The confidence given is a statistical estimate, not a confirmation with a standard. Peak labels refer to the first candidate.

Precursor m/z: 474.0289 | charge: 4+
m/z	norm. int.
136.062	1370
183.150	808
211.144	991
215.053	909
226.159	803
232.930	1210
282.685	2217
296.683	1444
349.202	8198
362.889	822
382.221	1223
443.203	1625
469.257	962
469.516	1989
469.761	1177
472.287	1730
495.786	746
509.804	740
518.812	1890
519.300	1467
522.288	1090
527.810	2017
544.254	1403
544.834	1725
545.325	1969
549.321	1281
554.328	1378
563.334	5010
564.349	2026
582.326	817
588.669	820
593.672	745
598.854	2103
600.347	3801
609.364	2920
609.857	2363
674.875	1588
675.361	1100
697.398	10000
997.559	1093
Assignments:
  472.29 y4
  600.35 y5
  697.40 y6
  349.20 y6²⁺
  527.81 b10²⁺
  563.33 b11²⁺
  598.85 b12²⁺
  518.81 b10-H2O²⁺
  519.30 b10-NH3²⁺
  554.33 b11-H2O²⁺
  183.15 internal PL-CO
  211.14 internal PL
  382.22 internal PQR
Proposed peptide: KPKKPLTSSSAAPQRPIS, 90%
Modified residues: none; Elemental formula: C83H145N25O25; Matched intensity: 52%; Cleavages seen: 5 of 17; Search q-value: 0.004; Organism: Homo sapiens; Observed mass: 1892.086 Da

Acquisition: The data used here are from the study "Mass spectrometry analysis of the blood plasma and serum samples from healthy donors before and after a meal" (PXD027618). Material from Homo sapiens was analysed. Conditions of this sample: material: blood serum; clinical group: healthy; extract: endogenous peptides (below 10 kDa ultrafiltrate, C18 desalted). Enzyme field: none; sample not digested. Spectrometer: Q Exactive HF.